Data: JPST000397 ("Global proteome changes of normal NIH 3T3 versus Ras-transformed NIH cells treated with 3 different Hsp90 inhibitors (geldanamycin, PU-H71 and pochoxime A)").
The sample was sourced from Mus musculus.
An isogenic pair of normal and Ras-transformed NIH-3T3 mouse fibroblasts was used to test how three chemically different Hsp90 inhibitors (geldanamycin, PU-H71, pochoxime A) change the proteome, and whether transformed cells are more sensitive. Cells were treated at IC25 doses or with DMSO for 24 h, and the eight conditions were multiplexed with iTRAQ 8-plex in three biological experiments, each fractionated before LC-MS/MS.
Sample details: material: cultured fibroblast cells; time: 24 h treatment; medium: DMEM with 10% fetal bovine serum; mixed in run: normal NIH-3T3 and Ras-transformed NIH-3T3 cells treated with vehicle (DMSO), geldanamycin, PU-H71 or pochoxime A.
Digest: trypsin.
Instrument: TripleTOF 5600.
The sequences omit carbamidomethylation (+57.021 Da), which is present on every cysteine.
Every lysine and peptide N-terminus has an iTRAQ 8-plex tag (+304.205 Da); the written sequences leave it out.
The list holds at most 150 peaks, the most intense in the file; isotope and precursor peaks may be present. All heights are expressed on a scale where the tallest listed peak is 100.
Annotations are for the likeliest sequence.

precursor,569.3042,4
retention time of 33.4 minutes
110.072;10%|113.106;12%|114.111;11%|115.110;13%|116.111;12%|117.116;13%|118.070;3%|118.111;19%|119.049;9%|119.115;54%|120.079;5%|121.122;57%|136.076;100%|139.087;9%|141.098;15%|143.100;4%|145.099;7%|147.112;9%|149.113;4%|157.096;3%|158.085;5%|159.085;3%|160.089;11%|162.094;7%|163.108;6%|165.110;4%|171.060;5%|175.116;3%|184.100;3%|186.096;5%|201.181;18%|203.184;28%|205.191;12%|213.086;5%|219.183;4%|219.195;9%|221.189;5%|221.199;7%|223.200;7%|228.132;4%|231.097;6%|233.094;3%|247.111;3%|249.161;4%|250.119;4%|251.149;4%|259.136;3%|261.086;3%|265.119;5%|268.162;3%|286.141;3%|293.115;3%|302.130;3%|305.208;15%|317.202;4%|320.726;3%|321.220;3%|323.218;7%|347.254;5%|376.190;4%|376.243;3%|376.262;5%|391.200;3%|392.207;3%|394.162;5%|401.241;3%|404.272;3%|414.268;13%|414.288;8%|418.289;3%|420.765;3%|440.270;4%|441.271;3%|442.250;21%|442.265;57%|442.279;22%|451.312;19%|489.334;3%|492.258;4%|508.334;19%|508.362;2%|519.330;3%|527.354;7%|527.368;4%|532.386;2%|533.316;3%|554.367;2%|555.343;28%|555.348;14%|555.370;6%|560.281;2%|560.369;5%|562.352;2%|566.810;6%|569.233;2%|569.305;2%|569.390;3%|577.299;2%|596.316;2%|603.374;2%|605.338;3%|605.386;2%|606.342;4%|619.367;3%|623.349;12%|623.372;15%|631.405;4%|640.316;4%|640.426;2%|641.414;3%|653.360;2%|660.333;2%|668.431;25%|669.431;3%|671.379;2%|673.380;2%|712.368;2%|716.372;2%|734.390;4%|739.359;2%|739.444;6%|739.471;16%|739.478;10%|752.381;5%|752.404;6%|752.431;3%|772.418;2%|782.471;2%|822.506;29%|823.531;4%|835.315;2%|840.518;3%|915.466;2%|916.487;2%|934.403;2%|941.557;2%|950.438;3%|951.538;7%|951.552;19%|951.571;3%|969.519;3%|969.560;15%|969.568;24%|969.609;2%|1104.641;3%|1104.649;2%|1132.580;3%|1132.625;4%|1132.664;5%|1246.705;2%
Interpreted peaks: 451.312 (y1 +K), 508.334 (y2 +G), 623.372 (y3 +D), 752.404 (y4 +E), 915.466 (y5 +Y), 442.265 (b1 +H), 555.348 (b2 +I), 668.431 (b3 +I), 739.478 (b4 +A), 840.518 (b5 +T), 420.765 (b5++), 969.568 (b6 +E), 1132.625 (b7 +Y), 566.810 (b7++), 623.349 (b8++ +L), 606.342 (y3-NH3), 734.390 (y4-H2O), 822.506 (b5-H2O), 951.552 (b6-H2O), 671.379 (b9-H2O++), 414.268 (a1), 527.354 (a2), 569.305 (precursor++++), 213.086 (int TE-H2O), 228.132 (int LN), 231.097 (int TE), 302.130 (int ATE), 110.072 (immonium H), 136.076 (immonium Y), 305.208 (tag ion), 113.106 (reporter), 114.111 (reporter), 115.110 (reporter), 116.111 (reporter), 117.116 (reporter), 118.111 (reporter), 119.115 (reporter), 121.122 (reporter), 669.431 (b3 isotope)
Candidate sequences: {"HIIATEYLNYEDGK": "99%"}
Modified residues: only the fixed ones
Calculated monoisotopic mass: 2273.2153 Da
Order not shown by the fragments: none